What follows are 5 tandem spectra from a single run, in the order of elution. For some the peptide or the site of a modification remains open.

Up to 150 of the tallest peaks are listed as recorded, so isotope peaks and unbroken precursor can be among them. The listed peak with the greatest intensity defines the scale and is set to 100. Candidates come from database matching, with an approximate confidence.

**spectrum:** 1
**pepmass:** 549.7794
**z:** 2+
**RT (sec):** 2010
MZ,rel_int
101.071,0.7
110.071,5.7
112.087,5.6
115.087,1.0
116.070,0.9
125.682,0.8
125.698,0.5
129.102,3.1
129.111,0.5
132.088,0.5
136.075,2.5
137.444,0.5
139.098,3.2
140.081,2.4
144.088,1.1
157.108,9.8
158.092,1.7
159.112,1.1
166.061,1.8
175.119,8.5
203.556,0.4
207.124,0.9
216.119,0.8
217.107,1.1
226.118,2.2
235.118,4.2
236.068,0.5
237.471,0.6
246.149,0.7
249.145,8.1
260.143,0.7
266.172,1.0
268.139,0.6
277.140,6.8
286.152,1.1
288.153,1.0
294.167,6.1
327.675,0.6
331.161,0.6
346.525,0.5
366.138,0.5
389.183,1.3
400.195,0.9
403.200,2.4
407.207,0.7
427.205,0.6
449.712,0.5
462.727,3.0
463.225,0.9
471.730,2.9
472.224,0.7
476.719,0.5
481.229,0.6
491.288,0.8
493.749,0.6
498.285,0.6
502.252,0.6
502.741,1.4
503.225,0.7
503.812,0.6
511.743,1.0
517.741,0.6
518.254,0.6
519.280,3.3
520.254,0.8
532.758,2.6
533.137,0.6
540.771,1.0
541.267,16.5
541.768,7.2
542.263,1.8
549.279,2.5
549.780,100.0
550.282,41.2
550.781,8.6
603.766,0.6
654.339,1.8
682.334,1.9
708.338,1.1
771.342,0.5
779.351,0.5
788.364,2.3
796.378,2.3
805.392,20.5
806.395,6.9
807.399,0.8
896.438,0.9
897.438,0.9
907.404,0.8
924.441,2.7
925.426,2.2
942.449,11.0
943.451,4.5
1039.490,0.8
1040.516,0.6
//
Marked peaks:
549.780  prec 2+
550.282  prec 2+ iso1
805.392  y6
541.267  prec-NH3 2+
942.449  y7
157.108  y1-H2O
550.781  prec 2+ iso2
175.119  y1
541.768  prec-NH3 2+ iso1
806.395  y6 iso1
277.140  b2-NH3
294.167  b2
110.071  H immonium
112.087  R-NH3 immonium
943.451  y7 iso1
235.118  int HP
519.280  b4
462.727  b7 2+
471.730  y7 2+
924.441  b7
136.075  Y immonium
403.200  y6 2+
788.364  y6-NH3
796.378  b6
925.426  y7-NH3
226.118  int PQ
682.334  b5
158.092  y1-NH3
389.183  int PQY
286.152  y2-NH3
708.338  y5
266.172  a2
540.771  prec-H2O 2+
207.124  int HP-CO
463.225  b7 2+ iso1
400.195  y3-NH3
807.399  y6 iso2
907.404  b7-NH3
101.071  Q immonium
503.225  int PQYN
260.143  b4 2+
502.252  b4-NH3
779.351  b6-NH3
129.111  a1
Top hit: RHPQYNQR
Certainty: near certain
PTMs: none; Theoretical neutral mass: 1097.5479 Da; Protein match: Cathepsin G (CTSG, P08311)

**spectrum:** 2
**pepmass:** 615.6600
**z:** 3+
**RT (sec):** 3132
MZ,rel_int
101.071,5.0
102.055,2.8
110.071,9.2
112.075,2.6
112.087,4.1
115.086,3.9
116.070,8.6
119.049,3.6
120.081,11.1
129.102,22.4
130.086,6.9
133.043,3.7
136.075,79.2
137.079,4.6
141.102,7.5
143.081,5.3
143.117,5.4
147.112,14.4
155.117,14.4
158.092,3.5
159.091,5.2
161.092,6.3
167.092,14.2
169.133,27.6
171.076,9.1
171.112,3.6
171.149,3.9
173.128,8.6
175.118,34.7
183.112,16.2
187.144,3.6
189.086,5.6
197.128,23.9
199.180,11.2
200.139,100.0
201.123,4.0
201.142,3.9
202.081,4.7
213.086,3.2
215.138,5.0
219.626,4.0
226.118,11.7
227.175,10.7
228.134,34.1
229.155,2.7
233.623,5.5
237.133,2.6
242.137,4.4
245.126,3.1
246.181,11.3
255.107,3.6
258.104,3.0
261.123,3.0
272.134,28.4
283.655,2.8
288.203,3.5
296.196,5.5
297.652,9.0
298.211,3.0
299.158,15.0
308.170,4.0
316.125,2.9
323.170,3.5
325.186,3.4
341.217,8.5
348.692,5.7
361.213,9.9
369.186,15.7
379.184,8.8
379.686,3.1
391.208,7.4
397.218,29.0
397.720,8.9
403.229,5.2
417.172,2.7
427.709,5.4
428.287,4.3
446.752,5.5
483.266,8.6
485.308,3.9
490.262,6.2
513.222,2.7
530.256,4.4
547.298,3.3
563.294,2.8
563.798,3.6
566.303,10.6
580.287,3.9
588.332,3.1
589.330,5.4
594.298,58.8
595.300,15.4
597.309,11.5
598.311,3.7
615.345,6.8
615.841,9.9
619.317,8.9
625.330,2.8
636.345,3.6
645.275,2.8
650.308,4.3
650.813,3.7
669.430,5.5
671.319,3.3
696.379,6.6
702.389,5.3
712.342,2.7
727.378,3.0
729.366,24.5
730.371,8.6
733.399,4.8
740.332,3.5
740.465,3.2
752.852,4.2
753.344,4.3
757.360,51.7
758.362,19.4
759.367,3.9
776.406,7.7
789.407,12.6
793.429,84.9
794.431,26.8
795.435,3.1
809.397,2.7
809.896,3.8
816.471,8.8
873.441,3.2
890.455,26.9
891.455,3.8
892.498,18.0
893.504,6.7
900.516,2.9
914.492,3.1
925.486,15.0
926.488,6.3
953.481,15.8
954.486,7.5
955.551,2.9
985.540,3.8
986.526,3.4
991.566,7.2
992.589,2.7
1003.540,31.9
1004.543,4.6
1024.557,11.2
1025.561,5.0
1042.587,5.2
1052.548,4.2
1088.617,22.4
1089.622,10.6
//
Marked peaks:
793.429  y6
136.075  Y immonium
594.298  b5
757.360  b6
175.118  y1
397.218  y6 2+
272.134  b2
169.133  int PV-CO
794.431  y6 iso1
729.366  a6
197.128  int PV
1088.617  y9
758.362  b6 iso1
892.498  y7
953.481  b8
369.186  b3
595.300  b5 iso1
925.486  a8
299.158  y4 2+
226.118  int PQ
597.309  y4
1024.557  a9
566.303  b10-H2O 2+
1089.622  y9 iso1
110.071  H immonium
297.652  b5 2+
619.317  int PVH[Carbamidomethyl]LD
397.720  y6 2+ iso1
379.184  b6 2+
730.371  a6 iso1
776.406  y6-NH3
954.486  b8 iso1
391.208  int PVH[Carbamidomethyl]
991.566  y8
893.504  y7 iso1
696.379  y5
926.488  a8 iso1
348.692  y5 2+
296.196  int PVV
446.752  y7 2+
233.623  b4 2+
427.709  b7 2+
403.229  y3
101.071  Q immonium
1025.561  a9 iso1
137.079  Y immonium iso1
1052.548  b9
112.087  R-NH3 immonium
308.170  int H[Carbamidomethyl]L
759.367  b6 iso2
580.287  y4-NH3
598.311  y4 iso1
255.107  b2-NH3
158.092  y1-NH3
740.332  b6-NH3
323.170  int PPQ
213.086  int DP
379.686  b6 2+ iso1
795.435  y6 iso2
261.123  int YP
Top hit: RDPPQYPVVPVH[Carbamidomethyl]LDR
Certainty: very likely
PTMs: carbamidomethylation on H12; Theoretical neutral mass: 1843.9693 Da; Protein match: Non-secretory ribonuclease (RNASE2, P10153)

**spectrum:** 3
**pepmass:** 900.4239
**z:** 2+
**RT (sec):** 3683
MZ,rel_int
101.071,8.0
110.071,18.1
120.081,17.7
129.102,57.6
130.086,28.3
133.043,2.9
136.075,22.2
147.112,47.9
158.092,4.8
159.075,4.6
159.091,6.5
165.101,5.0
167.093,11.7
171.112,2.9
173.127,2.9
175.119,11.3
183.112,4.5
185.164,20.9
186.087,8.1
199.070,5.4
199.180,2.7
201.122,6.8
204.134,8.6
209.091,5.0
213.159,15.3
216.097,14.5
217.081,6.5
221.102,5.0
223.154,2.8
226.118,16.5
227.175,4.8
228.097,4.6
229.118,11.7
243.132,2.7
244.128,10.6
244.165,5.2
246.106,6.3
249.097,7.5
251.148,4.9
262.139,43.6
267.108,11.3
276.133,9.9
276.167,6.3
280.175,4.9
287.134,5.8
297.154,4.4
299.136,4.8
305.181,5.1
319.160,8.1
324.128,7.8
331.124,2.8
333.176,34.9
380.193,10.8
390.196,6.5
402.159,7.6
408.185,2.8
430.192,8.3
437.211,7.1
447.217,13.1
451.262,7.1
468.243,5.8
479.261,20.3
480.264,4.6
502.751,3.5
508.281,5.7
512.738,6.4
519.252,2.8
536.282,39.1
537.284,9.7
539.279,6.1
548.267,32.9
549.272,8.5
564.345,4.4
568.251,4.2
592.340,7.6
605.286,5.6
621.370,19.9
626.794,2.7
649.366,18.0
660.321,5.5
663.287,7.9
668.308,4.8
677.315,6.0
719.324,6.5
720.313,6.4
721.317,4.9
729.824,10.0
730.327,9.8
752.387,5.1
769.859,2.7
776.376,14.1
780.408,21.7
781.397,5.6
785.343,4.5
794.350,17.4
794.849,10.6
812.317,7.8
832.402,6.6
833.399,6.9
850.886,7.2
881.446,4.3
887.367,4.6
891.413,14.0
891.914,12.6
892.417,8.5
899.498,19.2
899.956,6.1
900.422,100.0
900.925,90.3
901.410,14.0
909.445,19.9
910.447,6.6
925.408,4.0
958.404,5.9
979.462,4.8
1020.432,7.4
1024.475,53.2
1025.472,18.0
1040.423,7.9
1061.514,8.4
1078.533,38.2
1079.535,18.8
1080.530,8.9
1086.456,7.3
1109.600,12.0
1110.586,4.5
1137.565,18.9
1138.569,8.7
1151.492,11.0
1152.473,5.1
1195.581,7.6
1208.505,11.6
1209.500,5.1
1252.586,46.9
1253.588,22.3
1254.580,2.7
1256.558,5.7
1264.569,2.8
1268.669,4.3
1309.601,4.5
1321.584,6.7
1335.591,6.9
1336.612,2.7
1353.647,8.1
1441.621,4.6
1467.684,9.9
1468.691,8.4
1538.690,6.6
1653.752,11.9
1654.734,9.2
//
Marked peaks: nothing assigned
Top hit: no reliable match

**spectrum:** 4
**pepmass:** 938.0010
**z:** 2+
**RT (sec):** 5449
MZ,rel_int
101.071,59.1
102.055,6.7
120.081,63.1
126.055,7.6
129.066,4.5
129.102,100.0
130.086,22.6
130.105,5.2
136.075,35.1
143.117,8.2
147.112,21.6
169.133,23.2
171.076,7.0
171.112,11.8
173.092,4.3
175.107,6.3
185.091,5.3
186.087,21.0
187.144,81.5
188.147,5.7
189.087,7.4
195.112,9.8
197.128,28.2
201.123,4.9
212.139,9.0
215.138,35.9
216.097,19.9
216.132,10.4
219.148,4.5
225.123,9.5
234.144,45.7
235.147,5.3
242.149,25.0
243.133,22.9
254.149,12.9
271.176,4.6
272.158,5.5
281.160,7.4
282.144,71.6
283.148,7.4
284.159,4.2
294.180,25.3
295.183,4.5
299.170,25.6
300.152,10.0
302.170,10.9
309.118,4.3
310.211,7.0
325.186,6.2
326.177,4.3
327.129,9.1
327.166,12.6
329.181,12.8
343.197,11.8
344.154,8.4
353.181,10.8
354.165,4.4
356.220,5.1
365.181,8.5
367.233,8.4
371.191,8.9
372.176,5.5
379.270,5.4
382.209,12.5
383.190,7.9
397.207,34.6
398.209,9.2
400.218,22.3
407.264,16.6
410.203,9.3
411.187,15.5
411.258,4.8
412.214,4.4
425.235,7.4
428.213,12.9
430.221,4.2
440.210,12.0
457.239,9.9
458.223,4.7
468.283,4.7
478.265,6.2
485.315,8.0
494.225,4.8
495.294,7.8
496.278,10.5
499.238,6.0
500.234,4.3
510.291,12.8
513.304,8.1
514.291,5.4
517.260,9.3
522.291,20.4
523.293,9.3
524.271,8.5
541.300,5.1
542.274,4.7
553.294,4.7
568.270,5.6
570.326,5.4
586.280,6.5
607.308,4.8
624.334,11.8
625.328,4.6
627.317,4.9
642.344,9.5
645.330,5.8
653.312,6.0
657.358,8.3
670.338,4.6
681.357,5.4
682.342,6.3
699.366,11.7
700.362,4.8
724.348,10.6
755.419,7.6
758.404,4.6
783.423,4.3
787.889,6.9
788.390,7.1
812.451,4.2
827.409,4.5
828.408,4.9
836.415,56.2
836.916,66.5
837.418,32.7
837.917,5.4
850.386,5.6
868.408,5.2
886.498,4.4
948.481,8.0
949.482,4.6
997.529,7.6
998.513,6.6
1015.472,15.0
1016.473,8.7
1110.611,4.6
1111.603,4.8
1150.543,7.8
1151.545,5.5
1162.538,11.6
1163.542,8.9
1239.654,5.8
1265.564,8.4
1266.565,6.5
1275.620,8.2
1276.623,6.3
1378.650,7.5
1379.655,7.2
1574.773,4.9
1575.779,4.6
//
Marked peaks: nothing assigned
Top hit: unknown

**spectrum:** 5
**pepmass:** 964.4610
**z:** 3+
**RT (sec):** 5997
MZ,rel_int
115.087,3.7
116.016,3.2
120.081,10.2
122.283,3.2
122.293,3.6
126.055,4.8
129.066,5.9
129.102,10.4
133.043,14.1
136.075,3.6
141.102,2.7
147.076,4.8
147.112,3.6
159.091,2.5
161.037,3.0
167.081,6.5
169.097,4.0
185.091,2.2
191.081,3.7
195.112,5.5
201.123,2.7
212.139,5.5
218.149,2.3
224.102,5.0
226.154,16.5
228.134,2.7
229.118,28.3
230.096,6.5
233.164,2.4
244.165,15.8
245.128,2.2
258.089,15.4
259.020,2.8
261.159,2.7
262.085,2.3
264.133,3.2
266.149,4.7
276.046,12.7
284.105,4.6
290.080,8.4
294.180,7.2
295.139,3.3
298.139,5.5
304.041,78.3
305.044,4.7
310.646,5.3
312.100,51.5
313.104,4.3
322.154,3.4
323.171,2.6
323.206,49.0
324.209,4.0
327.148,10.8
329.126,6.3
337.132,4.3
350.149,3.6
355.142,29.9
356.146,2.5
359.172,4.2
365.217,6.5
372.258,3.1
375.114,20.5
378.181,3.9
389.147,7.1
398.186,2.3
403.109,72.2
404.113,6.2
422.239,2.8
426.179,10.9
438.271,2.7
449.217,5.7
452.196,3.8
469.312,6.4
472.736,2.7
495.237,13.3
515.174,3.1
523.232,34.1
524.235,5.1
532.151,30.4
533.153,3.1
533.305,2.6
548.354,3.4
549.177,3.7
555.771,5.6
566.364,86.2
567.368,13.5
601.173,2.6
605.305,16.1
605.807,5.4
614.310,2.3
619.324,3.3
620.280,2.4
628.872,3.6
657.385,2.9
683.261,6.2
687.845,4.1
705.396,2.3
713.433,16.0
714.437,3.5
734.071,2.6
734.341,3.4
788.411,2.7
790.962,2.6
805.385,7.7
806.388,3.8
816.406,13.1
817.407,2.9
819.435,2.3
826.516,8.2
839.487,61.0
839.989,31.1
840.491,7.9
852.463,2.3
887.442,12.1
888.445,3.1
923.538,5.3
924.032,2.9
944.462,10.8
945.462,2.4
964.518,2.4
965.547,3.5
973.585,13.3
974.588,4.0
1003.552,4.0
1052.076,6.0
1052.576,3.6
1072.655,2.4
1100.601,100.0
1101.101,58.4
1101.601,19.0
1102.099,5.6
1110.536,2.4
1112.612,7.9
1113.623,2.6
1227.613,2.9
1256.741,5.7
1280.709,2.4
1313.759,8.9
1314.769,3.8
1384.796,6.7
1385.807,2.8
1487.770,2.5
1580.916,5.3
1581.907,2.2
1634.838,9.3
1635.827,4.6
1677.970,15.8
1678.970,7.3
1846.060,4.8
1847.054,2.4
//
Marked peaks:
1100.601  y21 2+
566.364  y5
304.041  b2
403.109  b3
839.487  y16 2+
1101.101  y21 2+ iso1
323.206  int PPK
523.232  int PPC[Carbamidomethyl]PA
839.989  y16 2+ iso1
532.151  b4
355.142  int C[Carbamidomethyl]PP
229.118  int VE
375.114  a3
1101.601  y21 2+ iso2
226.154  y2-H2O
713.433  y6
1677.970  y16
244.165  y2
258.089  int C[Carbamidomethyl]P
133.043  C(cam) immonium
567.368  y5 iso1
973.585  y8
276.046  a2
426.179  int PC[Carbamidomethyl]PA
129.102  y1-H2O
120.081  F immonium
1313.759  y12
290.080  int EC[Carbamidomethyl]
826.516  y7
840.491  y16 2+ iso2
1678.970  y16 iso1
294.180  int PPV
389.147  int C[Carbamidomethyl]VE
1384.796  y13
230.096  int C[Carbamidomethyl]P-CO
365.217  int APPV
167.081  int PS-H2O
469.312  y4
329.126  int C[Carbamidomethyl]PA
404.113  b3 iso1
1052.076  y20 2+
129.066  int AG
1256.741  y11
1102.099  y21 2+ iso3
195.112  int PP
923.538  y18 2+
1580.916  y15
524.235  int PPC[Carbamidomethyl]PA iso1
1846.060  y18
305.044  b2 iso1
266.149  int PAP
169.097  int PA
324.209  int PPK iso1
1003.552  y19 2+
974.588  y8 iso1
452.196  int PPC[Carbamidomethyl]P
1314.769  y12 iso1
549.177  int C[Carbamidomethyl]VEC[Carbamidomethyl]
1052.576  y20 2+ iso1
628.872  y11 2+
147.112  y1
714.437  y6 iso1
116.016  a1
372.258  y3
533.153  b4 iso1
515.174  int C[Carbamidomethyl]PPC[Carbamidomethyl]
657.385  y12 2+
924.032  y18 2+ iso1
422.239  int PPVAG
1385.807  y13 iso1
261.159  int FL
141.102  int PA-CO
228.134  int VAG
201.123  int VE-CO
533.305  int PAPPVA
790.962  y15 2+
356.146  int C[Carbamidomethyl]PP iso1
1847.054  y18 iso1
620.280  int PPC[Carbamidomethyl]PAP
1072.655  y9
233.164  int FL-CO
262.085  int EC[Carbamidomethyl]-CO
1581.907  y15 iso1
245.128  int FP
185.091  int PS
Top hit: C[Pyro-carbamidomethyl]C[Carbamidomethyl]VEC[Carbamidomethyl]PPC[Carbamidomethyl]PAPPVAGPSVFLFPPKPK
Certainty: very likely
PTMs: cyclised carbamidomethylation on C1, carbamidomethylation on C2, carbamidomethylation on C5 and carbamidomethylation on C8; Theoretical neutral mass: 2890.3679 Da; Protein match: Immunoglobulin heavy constant gamma 2 (IGHG2, P01859)

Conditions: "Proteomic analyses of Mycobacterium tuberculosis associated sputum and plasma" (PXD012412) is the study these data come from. Species listed for the study: Mycobacterium tuberculosis and Homo sapiens. Proteomic survey of sputum and blood plasma from people with active tuberculosis, latent tuberculosis and healthy individuals, aiming to find biomarkers that distinguish infection outcomes. Proteins digested by filter-aided sample preparation (FASP) with trypsin; shotgun LC-MS/MS on an Ultimate 3000 nano-LC coupled to a Q Exactive mass spectrometer, data-dependent acquisition. Experimental condition: extract: FASP tryptic digest. Protein digestion was performed with trypsin. The instrument was Q Exactive, and the fragmentation method was HCD.